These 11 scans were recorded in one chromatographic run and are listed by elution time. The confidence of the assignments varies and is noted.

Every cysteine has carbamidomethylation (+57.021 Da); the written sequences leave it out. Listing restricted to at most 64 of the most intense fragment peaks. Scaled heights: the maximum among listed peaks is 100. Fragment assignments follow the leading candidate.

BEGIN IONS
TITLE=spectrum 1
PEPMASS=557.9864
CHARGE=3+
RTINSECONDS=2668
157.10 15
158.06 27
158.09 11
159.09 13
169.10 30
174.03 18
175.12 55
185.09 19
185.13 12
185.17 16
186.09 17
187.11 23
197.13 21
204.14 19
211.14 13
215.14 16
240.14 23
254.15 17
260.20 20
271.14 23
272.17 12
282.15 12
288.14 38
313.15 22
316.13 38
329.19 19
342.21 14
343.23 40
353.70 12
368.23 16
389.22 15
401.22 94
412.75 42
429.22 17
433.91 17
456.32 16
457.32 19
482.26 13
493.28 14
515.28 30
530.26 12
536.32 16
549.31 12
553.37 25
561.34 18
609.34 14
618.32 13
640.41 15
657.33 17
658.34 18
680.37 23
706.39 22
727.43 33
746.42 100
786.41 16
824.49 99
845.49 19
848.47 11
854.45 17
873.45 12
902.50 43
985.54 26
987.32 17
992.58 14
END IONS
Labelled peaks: int. PAA at 240.14; b3 at 313.15; y3 at 343.23; int. KPAA at 368.23; b8++ at 389.22; y8++ at 412.75; y4 at 456.32; int. PSSPL at 482.26; y5 at 553.37; b6 at 609.34; y6 at 640.41; b7 at 680.37; y7 at 727.43; y8 at 824.49; b9 at 848.47; y10 at 992.58
Leading candidate: D[-18.0106]SKKPAAPAPSSPLPVK (prob. 50%); else DS[-18.0106]KKPAAPAPSSPLPVK (prob. 35%); else something else (prob. 15%)
The peaks do not settle the modification site.
From protein: Uncharacterized protein (CHLRE_03g164000v5, A8IFN3)

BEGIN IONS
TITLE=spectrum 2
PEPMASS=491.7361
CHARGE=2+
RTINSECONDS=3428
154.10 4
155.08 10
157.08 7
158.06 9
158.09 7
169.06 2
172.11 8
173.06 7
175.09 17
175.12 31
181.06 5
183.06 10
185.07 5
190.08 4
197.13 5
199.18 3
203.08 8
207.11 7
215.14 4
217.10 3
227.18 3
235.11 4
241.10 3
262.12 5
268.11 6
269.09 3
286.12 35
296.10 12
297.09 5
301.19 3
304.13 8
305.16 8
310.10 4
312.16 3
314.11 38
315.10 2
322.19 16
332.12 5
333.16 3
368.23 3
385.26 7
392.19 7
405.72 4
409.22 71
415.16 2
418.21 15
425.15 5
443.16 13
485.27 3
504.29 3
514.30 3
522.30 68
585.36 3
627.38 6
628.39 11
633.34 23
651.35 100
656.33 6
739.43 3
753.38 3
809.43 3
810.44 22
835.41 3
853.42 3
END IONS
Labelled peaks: y1-NH3 at 158.09; y1 at 175.12; int. SF-CO at 207.11; int. SF-H2O at 217.10; int. SF at 235.11; a2 at 304.13; y2-NH3 at 305.16; b2-H2O at 314.11; y2 at 322.19; b2 at 332.12; y3-NH3 at 392.19; y3 at 409.22; y6-H2O++ at 418.21; b3-H2O at 443.16; y4-H2O at 504.29; y4 at 522.30; y5-H2O at 633.34; y5 at 651.35; y6-H2O at 835.41; y6 at 853.42
Leading candidate: EW[+15.9949]ELSFR (prob. 90%)
Mods: oxidation on W2 | From protein: Photosystem II protein D1 (psbA, P07753)

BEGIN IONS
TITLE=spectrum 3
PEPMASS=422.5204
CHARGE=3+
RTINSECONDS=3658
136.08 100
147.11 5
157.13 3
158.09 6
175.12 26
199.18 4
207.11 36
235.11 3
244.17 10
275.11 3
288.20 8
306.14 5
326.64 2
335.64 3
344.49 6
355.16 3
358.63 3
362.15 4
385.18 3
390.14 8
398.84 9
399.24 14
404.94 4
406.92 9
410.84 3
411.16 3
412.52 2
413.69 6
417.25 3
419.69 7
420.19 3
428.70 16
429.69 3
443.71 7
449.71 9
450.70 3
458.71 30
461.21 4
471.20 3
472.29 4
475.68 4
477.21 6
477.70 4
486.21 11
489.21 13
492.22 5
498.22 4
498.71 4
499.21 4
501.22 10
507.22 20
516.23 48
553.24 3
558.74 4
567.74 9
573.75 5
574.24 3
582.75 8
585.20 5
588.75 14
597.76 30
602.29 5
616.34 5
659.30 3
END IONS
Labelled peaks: immonium Y at 136.08; y1-NH3 at 158.09; y1 at 175.12; a2 at 207.11; b2 at 235.11; y2 at 288.20; y7+++ at 306.14; y5-H2O++ at 326.64; y5++ at 335.64; y8+++ at 344.49; y6++ at 385.18; y9+++ at 398.84; y7-H2O++ at 449.71; y7++ at 458.71; y8-H2O++ at 507.22; y8++ at 516.23; y9-H2O++ at 588.75; y9++ at 597.76
Leading candidate: AYDFVSQEIR plus a calcium ion in place of two protons (+37.947 Da), site not determined (prob. 90%)
From protein: Photosystem II D2 protein (psbD, P06007)

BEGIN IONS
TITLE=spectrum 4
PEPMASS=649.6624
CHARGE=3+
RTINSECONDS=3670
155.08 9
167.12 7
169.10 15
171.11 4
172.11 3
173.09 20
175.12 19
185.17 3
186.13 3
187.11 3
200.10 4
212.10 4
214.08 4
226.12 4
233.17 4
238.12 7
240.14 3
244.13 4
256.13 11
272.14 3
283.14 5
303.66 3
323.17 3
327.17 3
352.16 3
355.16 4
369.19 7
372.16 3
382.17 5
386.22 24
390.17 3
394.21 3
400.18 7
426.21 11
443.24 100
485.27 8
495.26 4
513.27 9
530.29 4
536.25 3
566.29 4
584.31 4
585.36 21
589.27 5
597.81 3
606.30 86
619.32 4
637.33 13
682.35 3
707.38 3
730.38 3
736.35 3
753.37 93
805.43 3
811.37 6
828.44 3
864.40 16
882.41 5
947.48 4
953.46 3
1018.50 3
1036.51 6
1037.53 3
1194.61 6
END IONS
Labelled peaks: -
Leading candidate: none found

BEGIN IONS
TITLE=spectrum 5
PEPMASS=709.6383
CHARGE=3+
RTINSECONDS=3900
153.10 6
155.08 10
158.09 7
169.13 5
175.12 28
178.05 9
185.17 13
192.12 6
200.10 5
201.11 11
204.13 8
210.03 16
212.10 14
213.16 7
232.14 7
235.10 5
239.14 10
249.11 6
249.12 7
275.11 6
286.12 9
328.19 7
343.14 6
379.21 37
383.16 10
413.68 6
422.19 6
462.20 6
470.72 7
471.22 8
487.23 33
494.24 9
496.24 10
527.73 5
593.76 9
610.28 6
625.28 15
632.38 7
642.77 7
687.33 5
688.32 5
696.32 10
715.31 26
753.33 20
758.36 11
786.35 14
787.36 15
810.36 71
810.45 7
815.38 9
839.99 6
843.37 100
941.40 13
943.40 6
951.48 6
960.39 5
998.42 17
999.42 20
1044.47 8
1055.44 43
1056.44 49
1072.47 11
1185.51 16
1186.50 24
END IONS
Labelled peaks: int. GP at 155.08; y1-NH3 at 158.09; y1 at 175.12; y2 at 232.14; int. GPM at 286.12; int. GPMG at 343.14; y3 at 379.21; b10++ at 422.19; b11-NH3++ at 462.20; b11++ at 470.72; b11++ 13C at 471.22; b4 at 487.23; y4 at 494.24; b12-NH3++ at 527.73; y5 at 625.28; y6 at 696.32; b8 at 715.31; y7 at 753.33; a9 at 758.36; b9 at 786.35; b9 13C at 787.36; y8 at 810.36; a10 at 815.38; b10 at 843.37; y9 at 941.40; y10 at 998.42; y10 13C at 999.42; y11 at 1055.44; y11 13C at 1056.44; b14 at 1185.51
Leading candidate: RSQN[+0.9840]GGGGAGPMGGMGGAMDFGR as its M+1 isotope (prob. 85%); else something else (prob. 15%)
Mods: deamidation on N4 | From protein: AAA+ ATPase domain-containing protein (CHLRE_12g485800v5, A8IL08)

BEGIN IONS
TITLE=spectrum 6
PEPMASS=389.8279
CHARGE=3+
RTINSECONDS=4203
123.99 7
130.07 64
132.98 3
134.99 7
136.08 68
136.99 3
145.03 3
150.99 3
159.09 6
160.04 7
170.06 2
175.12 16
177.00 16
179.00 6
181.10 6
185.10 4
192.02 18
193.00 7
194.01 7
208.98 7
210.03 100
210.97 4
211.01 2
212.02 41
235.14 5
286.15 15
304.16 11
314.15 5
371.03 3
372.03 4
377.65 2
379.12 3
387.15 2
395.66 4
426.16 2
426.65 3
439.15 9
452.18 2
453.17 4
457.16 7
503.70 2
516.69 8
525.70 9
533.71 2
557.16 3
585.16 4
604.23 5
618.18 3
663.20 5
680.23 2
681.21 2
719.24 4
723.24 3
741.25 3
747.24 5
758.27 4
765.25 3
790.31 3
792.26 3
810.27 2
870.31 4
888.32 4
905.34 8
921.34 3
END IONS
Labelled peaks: immonium Y at 136.08; immonium W at 159.09; y1 at 175.12; a2 at 235.14; y2-H2O at 286.15; y2 at 304.16; y5-NH3++ at 387.15; y5++ at 395.66; y3-H2O at 439.15; y6++ at 453.17; y3 at 457.16; y7-H2O++ at 525.70; y4 at 604.23; y5 at 790.31; y6-NH3 at 888.32; y6 at 905.34
Leading candidate: VYDWFEER with an aluminium ion in place of three protons (+23.958 Da) (unlocalised) (prob. 90%)
From protein: Cytochrome b6 (petB, Q00471)

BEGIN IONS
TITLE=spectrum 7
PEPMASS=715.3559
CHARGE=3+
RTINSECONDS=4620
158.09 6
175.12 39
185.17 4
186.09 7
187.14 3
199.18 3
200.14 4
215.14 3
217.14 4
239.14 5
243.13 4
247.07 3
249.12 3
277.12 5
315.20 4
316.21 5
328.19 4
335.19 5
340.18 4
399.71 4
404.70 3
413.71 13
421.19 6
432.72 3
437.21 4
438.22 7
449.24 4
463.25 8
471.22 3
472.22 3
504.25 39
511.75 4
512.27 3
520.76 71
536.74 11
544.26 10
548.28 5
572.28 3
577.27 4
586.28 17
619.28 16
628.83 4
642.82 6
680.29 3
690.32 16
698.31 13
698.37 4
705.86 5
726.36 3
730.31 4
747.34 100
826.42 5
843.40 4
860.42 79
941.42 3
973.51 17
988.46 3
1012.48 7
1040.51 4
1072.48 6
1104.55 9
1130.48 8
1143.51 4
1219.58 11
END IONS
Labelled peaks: y1-NH3 at 158.09; y1 at 175.12; int. AN at 186.09; int. TL-CO at 187.14; int. TL at 215.14; int. DM at 247.07; b8-H2O++ at 404.70; b8++ at 413.71; b9++ at 463.25; y5 at 504.25; b10-H2O++ at 511.75; b10++ at 520.76; b11-H2O++ at 577.27; b11++ at 586.28; y6 at 619.28; b12++ at 642.82; y7 at 690.32; y8-NH3 at 730.31; y8 at 747.34; b8 at 826.42; y9-NH3 at 843.40; y9 at 860.42; y10 at 973.51; b10 at 1040.51; y11 at 1104.55; y12 at 1219.58
Leading candidate: M[+15.9949]GKPATLE[-18.0106]VDMIIGADGANSR (prob. 65%); else M[+15.9949]GKPAT[-18.0106]LEVDMIIGADGANSR (prob. 20%); else something else (prob. 15%)
The peaks do not settle the modification site.
From protein: Geranylgeranyl diphosphate reductase, chloroplastic (CHLRE_01g050950v5, A8HNE8)

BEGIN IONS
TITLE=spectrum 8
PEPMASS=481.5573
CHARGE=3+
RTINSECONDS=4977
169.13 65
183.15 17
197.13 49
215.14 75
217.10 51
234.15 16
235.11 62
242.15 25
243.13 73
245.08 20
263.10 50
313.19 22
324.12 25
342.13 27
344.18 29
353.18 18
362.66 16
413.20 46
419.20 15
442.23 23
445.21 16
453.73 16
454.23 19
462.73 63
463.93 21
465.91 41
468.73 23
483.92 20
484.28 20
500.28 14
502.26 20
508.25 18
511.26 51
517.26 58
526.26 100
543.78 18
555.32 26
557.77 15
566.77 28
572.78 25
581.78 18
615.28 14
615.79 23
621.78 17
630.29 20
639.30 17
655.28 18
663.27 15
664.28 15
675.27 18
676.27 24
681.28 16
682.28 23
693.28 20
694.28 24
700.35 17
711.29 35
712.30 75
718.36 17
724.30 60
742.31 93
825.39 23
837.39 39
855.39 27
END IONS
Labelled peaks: -
Leading candidate: unassigned

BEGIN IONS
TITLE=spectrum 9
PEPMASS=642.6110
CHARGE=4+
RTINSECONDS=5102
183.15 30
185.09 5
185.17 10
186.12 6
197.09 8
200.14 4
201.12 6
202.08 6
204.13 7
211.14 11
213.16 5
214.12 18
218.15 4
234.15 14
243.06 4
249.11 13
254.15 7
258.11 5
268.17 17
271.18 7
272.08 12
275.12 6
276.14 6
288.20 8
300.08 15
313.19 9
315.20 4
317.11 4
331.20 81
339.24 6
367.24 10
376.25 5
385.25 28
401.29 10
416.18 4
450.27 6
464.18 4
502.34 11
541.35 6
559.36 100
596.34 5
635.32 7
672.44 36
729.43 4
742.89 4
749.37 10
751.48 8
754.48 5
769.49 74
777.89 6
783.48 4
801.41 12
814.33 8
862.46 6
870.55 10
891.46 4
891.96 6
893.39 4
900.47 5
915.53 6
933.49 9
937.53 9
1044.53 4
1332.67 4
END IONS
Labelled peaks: int. PL-CO at 183.15; int. PS at 185.09; int. LV-CO at 185.17; int. VN-CO at 186.12; b2 at 200.14; int. VT at 201.12; int. NS at 202.08; int. PL at 211.14; int. LV at 213.16; int. VN at 214.12; int. QE at 258.11; int. PGL at 268.17; y2-NH3 at 271.18; int. FQ at 276.14; y2 at 288.20; int. KPS at 313.19; int. SKV at 315.20; int. NSD at 317.11; int. PGLV at 367.24; y7-H2O++ at 376.25; y7++ at 385.25; y3 at 401.29; int. VNSD at 416.18; int. NSDF at 464.18; y4 at 502.34; y5-H2O at 541.35; y5 at 559.36; y6 at 672.44; y7-H2O at 751.48; y7 at 769.49; y8 at 870.55; b17-NH3++ at 891.46; b17-NH3++ 13C at 891.96
Leading candidate: AKPSKVNSDFQEPGLVTPLGTLLR (prob. 90%)
Mods: none | From protein: Photosystem II reaction center protein H (psbH, P22666)

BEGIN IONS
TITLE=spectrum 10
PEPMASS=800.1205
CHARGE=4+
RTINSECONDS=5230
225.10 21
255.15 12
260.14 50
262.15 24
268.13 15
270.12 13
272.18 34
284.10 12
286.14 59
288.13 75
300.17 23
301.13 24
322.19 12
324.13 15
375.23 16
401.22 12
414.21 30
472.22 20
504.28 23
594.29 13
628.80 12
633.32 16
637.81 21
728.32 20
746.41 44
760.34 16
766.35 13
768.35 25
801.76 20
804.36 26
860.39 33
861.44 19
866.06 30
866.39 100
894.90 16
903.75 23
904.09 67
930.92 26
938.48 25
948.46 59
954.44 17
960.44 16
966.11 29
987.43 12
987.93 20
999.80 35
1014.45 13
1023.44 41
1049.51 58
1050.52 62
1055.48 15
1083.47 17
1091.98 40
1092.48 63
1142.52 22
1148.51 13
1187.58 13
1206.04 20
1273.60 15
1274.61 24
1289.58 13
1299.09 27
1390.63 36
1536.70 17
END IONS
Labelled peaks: y2 at 262.15; b3-H2O at 286.14; int. LHA at 322.19; int. HAD at 324.13; y3 at 375.23; int. TWI at 401.22; int. IWN at 414.21; b4-H2O at 472.22; y4 at 504.28; y5 at 633.32; y6 at 746.41; y13++ at 768.35; y7 at 861.44; y8 at 948.46; y17++ at 987.43; y17++ 13C at 987.93; y18-NH3++ at 1014.45; y9 at 1049.51; y9 13C at 1050.52; y11 at 1273.60; y22-NH3++ at 1289.58
Leading candidate: TTTWIWNLHADAHDFDSHTSDLEEISR (prob. 90%)
Mods: none | From protein: Photosystem I P700 chlorophyll a apoprotein A1 (psaA, P12154)

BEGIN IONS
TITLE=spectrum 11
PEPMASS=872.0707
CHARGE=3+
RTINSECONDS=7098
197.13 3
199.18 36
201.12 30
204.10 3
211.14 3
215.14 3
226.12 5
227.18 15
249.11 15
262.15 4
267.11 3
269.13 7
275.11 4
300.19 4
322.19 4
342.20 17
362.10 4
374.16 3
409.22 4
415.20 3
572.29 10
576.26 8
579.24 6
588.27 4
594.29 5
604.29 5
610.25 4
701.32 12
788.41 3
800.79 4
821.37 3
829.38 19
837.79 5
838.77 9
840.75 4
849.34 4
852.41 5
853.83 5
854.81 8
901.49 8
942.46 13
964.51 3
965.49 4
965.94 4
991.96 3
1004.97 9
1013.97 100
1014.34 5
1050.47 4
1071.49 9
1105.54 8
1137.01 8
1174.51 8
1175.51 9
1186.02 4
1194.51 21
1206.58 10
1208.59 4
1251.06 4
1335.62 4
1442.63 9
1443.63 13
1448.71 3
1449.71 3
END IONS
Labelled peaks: a2 at 199.18; int. VT at 201.12; b2 at 227.18; y2 at 262.15; b3 at 342.20; int. DMD at 362.10; y3 at 409.22; y6++ at 415.20; y4 at 572.29; int. PGSVTD[+21.9819] at 579.24; b5 at 588.27; y5 at 701.32; b8 at 829.38; y7 at 942.46; y17-H2O++ at 1004.97; y17++ at 1013.97; y18++ at 1071.49; y8 at 1105.54; y19++ at 1137.01; y20-NH3++ at 1186.02; y20++ at 1194.51; y9 at 1206.58; y21++ at 1251.06; y10 at 1335.62; y11 at 1448.71; y11 13C at 1449.71
Leading candidate: LLDMDPGSVTDLETYLQEYFSR plus a sodium ion in place of a proton (+21.982 Da), site not determined (prob. 90%)
From protein: NmrA-like domain-containing protein (CHLRE_02g142146v5, A8JDK2)

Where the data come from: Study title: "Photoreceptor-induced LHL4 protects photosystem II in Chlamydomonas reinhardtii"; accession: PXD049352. The analysed material came from Chlamydomonas reinhardtii. The peptides come from proteins digested with trypsin. Acquisition was done on Orbitrap Exploris 480.